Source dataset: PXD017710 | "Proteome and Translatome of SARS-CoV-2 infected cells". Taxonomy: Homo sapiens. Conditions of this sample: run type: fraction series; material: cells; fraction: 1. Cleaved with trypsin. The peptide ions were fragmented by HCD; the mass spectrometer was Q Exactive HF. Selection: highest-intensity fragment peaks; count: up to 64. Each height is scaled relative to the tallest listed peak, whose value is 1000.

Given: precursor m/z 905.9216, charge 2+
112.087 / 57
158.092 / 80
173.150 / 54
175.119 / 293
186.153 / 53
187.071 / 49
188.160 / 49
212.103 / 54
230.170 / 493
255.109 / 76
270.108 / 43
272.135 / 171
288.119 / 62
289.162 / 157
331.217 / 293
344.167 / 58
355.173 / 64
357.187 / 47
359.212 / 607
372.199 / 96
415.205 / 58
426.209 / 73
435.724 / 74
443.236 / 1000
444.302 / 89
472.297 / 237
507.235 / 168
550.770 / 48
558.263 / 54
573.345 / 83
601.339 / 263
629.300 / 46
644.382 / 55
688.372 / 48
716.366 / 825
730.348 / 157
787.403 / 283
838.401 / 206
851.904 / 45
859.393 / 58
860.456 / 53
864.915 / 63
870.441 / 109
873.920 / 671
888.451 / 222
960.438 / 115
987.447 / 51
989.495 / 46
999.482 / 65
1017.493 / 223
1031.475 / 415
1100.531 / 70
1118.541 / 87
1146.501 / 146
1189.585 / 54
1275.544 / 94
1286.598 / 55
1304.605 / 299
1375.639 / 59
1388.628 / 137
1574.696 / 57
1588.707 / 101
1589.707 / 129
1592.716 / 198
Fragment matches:
175.119 → y1 +R
289.162 → y2 +N
507.235 → y4 +AM(+15.99)
359.212 → b1 +(+229.16)-E
472.297 → b2 +L
601.339 → b3 +E
716.366 → b4 +D
787.403 → b5 +A
888.451 → b6 +T
1017.493 → b7 +E
1118.541 → b8 +T
1189.585 → b9 +A
1304.605 → b10 +D
1375.639 → b11 +A
158.092 → y1-17
272.135 → y2-17
372.199 → y3-64
443.236 → y4-64
558.263 → y5-64
629.300 → y6-64
730.348 → y7-64
859.393 → y8-64
960.438 → y9-64
1031.475 → y10-64
1146.501 → y11-64
1275.544 → y12-64
1388.628 → y13-64
870.441 → b6-18
999.482 → b7-18
1100.531 → b8-18
1286.598 → b10-18
331.217 → a1
444.302 → a2
573.345 → a3
688.372 → a4
860.456 → a6
989.495 → a7
873.920 → precursor-64^2
187.071 → internal-DA
270.108 → internal-DAT-18
288.119 → internal-DAT
112.087 → imm. R-17
230.170 → tag ion
Call: (+229.16)-ELEDATETADAM(+15.99)NR
Match confidence: 0.99
Modifications: a TMT 6/10/11-plex tag on the N-terminus and oxidation on M12
Elemental formula: C69[13C]4H120N19[15N]O31S
Precursor error: +1.8 ppm
Matched intensity: 84%
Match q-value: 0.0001
Taxon: Homo sapiens
Neutral mass: 1809.829 Da